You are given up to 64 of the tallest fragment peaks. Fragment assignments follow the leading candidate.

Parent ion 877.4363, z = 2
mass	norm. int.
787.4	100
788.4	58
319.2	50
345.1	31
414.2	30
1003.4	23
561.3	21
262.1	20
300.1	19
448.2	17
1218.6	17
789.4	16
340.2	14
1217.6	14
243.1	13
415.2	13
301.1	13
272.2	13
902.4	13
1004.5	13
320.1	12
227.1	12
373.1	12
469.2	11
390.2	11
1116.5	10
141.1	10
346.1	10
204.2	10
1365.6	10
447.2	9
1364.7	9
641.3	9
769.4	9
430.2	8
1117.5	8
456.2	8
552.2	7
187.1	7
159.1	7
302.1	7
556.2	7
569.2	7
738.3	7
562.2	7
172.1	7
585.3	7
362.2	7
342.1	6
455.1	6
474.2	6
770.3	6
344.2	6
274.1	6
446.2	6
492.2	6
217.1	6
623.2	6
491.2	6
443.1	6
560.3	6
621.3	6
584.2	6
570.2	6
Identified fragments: 448.2: y4+, 561.3: y5+, 787.4: y7+, 902.4: y8+, 1003.4: y9+, 1116.5: y10+, 1217.6: y11+, 1364.7: y12+, 262.1: b2+, 390.2: b4+, 430.2: y4-H2O+, 769.4: y7-H2O+, 373.1: b4-NH3+, 621.3: b6-NH3+, 362.2: a4+, 319.2: y3+ or b3+, 562.2: y5+ isotope, 788.4: y7+ isotope, 1004.5: y9+ isotope, 1117.5: y10+ isotope
Candidates:
1. FNGAFTLTDPELETAK - 99%
PTMs: none
Chemical formula: C79H120N18O27
Calculated mass: 1752.8570 Da
Error: +0.6 ppm
Share of listed intensity explained: 49%
Cleavages seen: 9 of 15
Order not fixed by the main ion series: F1-N2, G3-A4, P10-E11, E13-K16

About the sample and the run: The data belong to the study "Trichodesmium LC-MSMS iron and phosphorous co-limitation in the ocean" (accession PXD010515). The sample comes from Trichodesmium erythraeum IMS101. Sample conditions: strain: IMS101. Proteins were cut into peptides with trypsin. Mass spectrometer used: Orbitrap Fusion. MS2 resolution: low (0.5 m/z tolerance).